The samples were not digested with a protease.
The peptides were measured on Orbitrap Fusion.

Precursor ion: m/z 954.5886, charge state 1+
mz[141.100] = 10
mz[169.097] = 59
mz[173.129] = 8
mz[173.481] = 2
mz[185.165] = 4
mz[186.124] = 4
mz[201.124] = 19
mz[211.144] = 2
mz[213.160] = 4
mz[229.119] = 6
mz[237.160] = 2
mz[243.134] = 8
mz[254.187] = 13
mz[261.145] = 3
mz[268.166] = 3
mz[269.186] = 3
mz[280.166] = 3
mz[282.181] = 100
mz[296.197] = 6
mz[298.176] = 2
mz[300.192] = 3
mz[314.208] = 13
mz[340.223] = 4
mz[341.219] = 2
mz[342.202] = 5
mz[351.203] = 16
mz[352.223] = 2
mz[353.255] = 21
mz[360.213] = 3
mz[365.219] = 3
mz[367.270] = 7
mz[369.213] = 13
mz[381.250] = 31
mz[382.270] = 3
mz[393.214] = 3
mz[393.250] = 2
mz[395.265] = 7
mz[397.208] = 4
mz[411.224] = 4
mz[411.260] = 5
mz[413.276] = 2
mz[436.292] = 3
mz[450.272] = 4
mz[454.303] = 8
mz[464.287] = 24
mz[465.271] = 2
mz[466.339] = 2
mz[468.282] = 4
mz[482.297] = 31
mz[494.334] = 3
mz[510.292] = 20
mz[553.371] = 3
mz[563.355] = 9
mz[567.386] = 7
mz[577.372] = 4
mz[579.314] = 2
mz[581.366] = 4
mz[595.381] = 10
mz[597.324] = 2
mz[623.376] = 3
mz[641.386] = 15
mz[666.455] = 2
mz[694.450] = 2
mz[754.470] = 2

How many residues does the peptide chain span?
A total of 9 residues.

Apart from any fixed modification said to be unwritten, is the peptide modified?
No.

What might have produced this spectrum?
SLLPAIVEL (confident)

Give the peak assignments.
261.145 -> y2 +EL; 360.213 -> y3 +V; 641.386 -> y6 +PAI; 754.470 -> y7 +L; 201.124 -> b2 +SL; 314.208 -> b3 +L; 411.260 -> b4 +P; 482.297 -> b5 +A; 595.381 -> b6 +I; 694.450 -> b7 +V; 243.134 -> y2-H2O; 342.202 -> y3-H2O; 623.376 -> y6-H2O; 393.250 -> b4-H2O; 464.287 -> b5-H2O; 577.372 -> b6-H2O; 173.129 -> a2; 454.303 -> a5; 567.386 -> a6; 666.455 -> a7; 282.181 -> internal LPA; 381.250 -> internal PAIV; 395.265 -> internal LLPA; 510.292 -> internal PAIVE

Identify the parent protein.
Serine/threonine-protein phosphatase 2A 65 kDa regulatory subunit A alpha isoform (PPP2R1A, P30153), residues 403 to 411 (shared; other genes: 1).

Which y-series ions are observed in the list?
y2, y3, y6 and y7.

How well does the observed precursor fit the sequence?
The calculated m/z is 954.5870, so the error is +1.7 ppm.

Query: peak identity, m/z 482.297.
The peak at m/z 482.297 comes from b5, that is, the first 5 residues (SLLPA), charge 1+.